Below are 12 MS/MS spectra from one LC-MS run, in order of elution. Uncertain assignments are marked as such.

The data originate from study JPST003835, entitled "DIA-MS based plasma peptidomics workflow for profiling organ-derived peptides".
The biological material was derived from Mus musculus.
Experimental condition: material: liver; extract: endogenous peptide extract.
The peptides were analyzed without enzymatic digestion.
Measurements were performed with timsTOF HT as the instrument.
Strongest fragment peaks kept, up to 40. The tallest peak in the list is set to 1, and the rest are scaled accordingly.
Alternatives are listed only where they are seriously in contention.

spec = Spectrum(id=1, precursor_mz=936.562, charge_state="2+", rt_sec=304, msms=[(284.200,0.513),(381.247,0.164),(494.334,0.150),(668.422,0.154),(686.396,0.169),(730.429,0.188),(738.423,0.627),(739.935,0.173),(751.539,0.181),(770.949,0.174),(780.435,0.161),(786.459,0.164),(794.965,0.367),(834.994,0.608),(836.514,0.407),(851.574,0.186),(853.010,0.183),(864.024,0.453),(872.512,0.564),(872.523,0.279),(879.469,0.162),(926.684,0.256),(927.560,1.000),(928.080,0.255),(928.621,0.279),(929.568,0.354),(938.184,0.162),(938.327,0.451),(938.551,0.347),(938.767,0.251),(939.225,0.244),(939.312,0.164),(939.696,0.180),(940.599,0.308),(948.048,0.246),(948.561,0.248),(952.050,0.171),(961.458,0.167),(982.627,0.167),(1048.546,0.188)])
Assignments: 668.422 = y6; 738.423 = y13 2+; 794.965 = y14 2+ +L; 284.200 = b3 +AVL; 494.334 = b5 +LP; 851.574 = b8 +KKT; 770.949 = b14 2+; 834.994 = b15 2+ +K; 786.459 = y14-NH3 2+; 927.560 = precursor-H2O 2+
Match: AVLLPKKTESHHKAKGK [90%]
Stretches of unproven order: A1-L3, K6-T8, E9-H11, H12-A14, G16-K17

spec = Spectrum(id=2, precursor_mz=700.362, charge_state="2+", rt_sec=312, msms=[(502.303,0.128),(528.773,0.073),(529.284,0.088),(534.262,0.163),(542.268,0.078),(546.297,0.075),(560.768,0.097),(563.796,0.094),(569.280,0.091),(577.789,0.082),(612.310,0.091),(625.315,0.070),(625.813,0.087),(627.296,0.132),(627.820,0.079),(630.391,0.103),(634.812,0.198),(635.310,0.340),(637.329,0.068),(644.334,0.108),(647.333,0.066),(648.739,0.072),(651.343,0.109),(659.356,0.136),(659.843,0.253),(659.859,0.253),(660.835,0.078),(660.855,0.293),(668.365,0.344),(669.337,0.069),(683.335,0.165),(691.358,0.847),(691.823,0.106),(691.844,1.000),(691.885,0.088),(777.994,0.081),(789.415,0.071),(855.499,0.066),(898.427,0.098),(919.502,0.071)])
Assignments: 502.303 = y5; 630.391 = y6 +K; 919.502 = y9 +M[+15.9949]AA; 898.427 = b9; 542.268 = b11 2+ +GK; 577.789 = b12 2+ +A; 634.812 = b13 2+ +N; 855.499 = y9-CH4SO; 563.796 = y11-NH3 2+; 627.820 = y13-NH3 2+; 569.280 = b12-NH3 2+; 625.813 = b13-H2O 2+; 691.358 = precursor-H2O 2+; 691.844 = precursor-NH3 2+
Match: QAGSHM[+15.9949]AAKGKANL [90%]
Stretches of unproven order: Q1-H5, M6-A8, G10-K11

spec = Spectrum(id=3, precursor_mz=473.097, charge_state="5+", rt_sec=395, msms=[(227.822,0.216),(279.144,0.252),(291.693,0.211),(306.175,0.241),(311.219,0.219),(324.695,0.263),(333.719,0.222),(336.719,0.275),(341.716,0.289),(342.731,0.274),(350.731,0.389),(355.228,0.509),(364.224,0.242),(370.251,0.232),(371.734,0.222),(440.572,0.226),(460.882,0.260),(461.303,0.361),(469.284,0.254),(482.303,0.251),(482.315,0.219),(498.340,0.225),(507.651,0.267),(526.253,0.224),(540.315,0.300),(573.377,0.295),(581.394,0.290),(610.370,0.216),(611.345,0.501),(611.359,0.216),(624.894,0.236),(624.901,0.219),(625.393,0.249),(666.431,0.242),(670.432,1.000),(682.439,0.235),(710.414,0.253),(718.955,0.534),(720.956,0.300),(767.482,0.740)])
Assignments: 573.377 = y6; 670.432 = y7 +P; 718.955 = y15 2+; 364.224 = b7 2+; 611.359 = b12 2+; 469.284 = b4-NH3; 540.315 = b5-NH3; 610.370 = b6-H2O; 611.345 = b6-NH3; 306.175 = b6-NH3 2+; 710.414 = b7-NH3; 355.228 = b7-H2O 2+; 482.315 = int(PGKKA)
Match: QTKKAAVPTPAKKAAVTPGKKAVA [60%]

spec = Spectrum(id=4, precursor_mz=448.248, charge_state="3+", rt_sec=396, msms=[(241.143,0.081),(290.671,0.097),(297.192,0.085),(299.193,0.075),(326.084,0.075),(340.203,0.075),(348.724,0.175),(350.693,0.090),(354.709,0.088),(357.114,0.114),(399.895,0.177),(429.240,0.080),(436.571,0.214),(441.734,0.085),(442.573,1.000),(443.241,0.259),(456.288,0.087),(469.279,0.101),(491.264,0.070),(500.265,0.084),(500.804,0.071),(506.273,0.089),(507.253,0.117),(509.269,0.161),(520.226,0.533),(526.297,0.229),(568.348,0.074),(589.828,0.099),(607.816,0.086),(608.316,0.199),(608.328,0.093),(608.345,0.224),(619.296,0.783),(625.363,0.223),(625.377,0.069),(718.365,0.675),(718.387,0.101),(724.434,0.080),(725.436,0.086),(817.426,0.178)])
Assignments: 520.226 = y4; 619.296 = y5 +V; 718.365 = y6 +V; 817.426 = y7 +V; 607.816 = y11 2+; 526.297 = b5; 625.363 = b6 +V; 724.434 = b7 +V; 297.192 = b3-NH3; 509.269 = b5-NH3; 608.345 = b6-NH3; 589.828 = b11-NH3 2+; 442.573 = precursor-NH3 3+
Match: KGKPDVVVKEDE [90%]
Stretches of unproven order: G2-D5, K9-E12

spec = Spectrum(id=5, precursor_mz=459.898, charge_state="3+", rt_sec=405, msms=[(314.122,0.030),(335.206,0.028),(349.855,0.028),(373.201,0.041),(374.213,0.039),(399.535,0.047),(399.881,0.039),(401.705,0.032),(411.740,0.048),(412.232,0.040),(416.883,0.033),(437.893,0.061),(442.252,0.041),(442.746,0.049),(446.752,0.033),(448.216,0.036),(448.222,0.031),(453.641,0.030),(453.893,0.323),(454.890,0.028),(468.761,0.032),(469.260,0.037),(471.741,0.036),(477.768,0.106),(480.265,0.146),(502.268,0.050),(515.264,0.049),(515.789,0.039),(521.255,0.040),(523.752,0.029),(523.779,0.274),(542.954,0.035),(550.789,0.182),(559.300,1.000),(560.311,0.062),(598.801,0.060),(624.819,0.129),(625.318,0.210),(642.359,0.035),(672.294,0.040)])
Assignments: 411.740 = y6 2+; 480.265 = y7 2+ +H; 523.779 = y8 2+ +S; 559.300 = y9 2+ +A; 373.201 = y9 3+; 624.819 = y10 2+ +M; 416.883 = y10 3+; 598.801 = b10 2+; 515.264 = y8-NH3 2+; 550.789 = y9-NH3 2+; 314.122 = b3-H2O; 453.893 = precursor-H2O 3+
Match: EMASHLRRSQY [99%]
Stretches of unproven order: L6-Q10

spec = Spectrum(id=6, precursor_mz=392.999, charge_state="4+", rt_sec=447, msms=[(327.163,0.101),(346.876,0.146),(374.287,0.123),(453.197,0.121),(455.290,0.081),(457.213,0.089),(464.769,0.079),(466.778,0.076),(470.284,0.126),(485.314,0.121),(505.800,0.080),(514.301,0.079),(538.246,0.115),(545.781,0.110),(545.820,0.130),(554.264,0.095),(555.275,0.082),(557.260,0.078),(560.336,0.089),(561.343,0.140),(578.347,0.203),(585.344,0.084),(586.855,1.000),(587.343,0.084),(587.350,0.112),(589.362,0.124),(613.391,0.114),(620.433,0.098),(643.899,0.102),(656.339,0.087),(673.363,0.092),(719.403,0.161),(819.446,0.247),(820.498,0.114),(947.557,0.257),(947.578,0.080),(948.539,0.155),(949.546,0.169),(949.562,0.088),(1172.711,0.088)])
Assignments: 589.362 = y5; 819.446 = y7 +TE; 947.557 = y8 +K; 1172.711 = y10 +PK; 586.855 = y10 2+; 485.314 = y4-NH3; 578.347 = y10-NH3 2+
Match: AVLLPKKTESQKVK [90%]
Stretches of unproven order: A1-L4, P5-K6, T8-E9, S10-K14

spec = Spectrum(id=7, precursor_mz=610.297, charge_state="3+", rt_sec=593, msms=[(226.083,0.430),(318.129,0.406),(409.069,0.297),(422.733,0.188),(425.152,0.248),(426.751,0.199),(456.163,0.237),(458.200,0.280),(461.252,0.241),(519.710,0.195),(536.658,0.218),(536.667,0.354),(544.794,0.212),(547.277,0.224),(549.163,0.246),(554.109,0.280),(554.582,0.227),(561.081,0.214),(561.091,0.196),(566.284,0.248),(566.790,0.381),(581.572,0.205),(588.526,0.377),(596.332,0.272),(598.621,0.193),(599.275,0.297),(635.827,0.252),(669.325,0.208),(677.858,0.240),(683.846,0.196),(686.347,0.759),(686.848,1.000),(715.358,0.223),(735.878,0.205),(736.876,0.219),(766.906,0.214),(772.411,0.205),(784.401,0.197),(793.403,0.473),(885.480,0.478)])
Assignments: 885.480 = y9; 635.827 = y12 2+ +QEQ; 686.347 = y13 2+ +T; 735.878 = y14 2+ +V; 793.403 = y15 2+ +D; 784.401 = y15-H2O 2+; 226.083 = b2-H2O; 686.848 = y13 2+ 13C
Match: NEDVTQEQLGGAKTHTT [90%]
Stretches of unproven order: N1-E2, Q6-Q8, L9-T17

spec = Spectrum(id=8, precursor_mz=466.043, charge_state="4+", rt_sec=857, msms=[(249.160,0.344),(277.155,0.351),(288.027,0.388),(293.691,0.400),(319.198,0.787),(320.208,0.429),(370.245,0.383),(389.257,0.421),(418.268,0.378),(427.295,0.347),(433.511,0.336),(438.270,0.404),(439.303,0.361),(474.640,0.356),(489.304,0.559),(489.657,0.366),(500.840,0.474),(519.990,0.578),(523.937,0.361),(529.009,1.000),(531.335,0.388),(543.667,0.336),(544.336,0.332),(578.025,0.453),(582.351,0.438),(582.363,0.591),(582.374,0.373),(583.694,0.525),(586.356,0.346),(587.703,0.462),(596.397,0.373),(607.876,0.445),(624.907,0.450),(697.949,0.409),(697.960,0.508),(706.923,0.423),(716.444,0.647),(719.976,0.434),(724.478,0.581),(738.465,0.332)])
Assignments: 319.198 = y3 +KAT; 418.268 = y4 +V; 489.304 = y5 +A; 586.356 = y6 +P; 529.009 = y14 3+; 277.155 = b2 +LY; 249.160 = a2; 370.245 = int(AVKA); 389.257 = int(FKL)
Match: LYFKLRPKKTPAVKAT [90%]
Stretches of unproven order: L1-Y2, F3-T10, K14-T16

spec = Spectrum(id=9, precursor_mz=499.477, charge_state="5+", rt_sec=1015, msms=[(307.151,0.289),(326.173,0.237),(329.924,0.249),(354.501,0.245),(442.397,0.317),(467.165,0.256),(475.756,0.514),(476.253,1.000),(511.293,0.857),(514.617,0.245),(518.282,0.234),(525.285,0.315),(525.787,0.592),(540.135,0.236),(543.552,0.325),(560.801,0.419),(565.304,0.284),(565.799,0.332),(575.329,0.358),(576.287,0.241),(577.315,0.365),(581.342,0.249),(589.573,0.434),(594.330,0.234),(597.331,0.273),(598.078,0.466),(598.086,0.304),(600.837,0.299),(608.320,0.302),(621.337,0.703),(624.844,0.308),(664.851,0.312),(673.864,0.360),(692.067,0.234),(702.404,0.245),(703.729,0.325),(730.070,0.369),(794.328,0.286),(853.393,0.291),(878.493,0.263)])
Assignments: 624.844 = y12 2+; 475.756 = b7 2+; 525.285 = b8 2+ +V; 673.864 = b11 2+ +VPT; 565.304 = y11-H2O 2+; 565.799 = y11-NH3 2+; 664.851 = y13-NH3 2+
Match: YNRRFVNVVPTFGKKKGPNANS [60%]

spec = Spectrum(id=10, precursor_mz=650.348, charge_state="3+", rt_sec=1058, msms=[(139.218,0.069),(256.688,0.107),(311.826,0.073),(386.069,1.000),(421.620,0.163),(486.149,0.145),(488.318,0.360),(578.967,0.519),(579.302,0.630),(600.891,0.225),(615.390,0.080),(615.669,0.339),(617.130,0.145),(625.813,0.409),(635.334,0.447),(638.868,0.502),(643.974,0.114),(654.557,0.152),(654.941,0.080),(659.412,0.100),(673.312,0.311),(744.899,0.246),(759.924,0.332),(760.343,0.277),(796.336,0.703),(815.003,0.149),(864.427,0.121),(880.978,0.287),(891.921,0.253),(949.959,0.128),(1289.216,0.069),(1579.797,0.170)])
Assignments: 488.318 = y4; 638.868 = y12 2+; 759.924 = y14 2+ +NQ; 880.978 = y16 2+ +KN; 673.312 = b6; 760.343 = b7 +S
Match: GMKNNQSKSANSTLRLLS [90%]
Stretches of unproven order: G1-M2, K3-N4, N5-Q6, K8-L14, R15-S18

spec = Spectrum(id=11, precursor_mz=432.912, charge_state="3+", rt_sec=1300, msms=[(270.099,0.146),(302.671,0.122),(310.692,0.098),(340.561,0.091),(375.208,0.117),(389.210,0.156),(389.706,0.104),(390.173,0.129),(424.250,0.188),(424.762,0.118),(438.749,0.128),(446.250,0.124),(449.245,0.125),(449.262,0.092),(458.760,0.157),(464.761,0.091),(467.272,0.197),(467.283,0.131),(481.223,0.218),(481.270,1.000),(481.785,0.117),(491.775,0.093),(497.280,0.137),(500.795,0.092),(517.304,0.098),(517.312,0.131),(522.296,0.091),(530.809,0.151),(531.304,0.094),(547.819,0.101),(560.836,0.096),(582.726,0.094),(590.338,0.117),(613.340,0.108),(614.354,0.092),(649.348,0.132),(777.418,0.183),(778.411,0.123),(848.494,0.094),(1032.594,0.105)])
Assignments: 613.340 = y11 2+; 424.250 = b8 2+; 481.270 = b9 2+ +N; 530.809 = b10 2+ +V; 522.296 = b10-NH3 2+
Match: ALGAHLRQNVFA [90%]
Stretches of unproven order: L2-Q8, F11-A12

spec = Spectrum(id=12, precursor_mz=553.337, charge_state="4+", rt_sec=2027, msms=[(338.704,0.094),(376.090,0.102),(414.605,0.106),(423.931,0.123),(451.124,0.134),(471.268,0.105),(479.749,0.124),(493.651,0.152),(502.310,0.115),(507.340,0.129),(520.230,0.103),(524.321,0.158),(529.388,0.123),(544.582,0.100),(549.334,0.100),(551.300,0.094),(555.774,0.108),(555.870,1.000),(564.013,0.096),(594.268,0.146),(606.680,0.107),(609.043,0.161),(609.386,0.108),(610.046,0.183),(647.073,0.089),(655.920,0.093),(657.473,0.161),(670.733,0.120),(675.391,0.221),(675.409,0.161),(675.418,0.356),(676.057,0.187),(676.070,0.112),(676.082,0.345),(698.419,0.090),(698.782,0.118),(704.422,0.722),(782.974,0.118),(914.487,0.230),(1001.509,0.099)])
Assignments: 529.388 = y4; 657.473 = y5 +K; 507.340 = y8 2+ +KDL; 555.870 = y9 2+ +P; 675.409 = y17 3+; 704.422 = y18 3+ +S; 782.974 = y13-NH3 2+
Match: VSSLIERISDPKDLKKLLR [90%]
Stretches of unproven order: S3-D10, K12-L14, K16-R19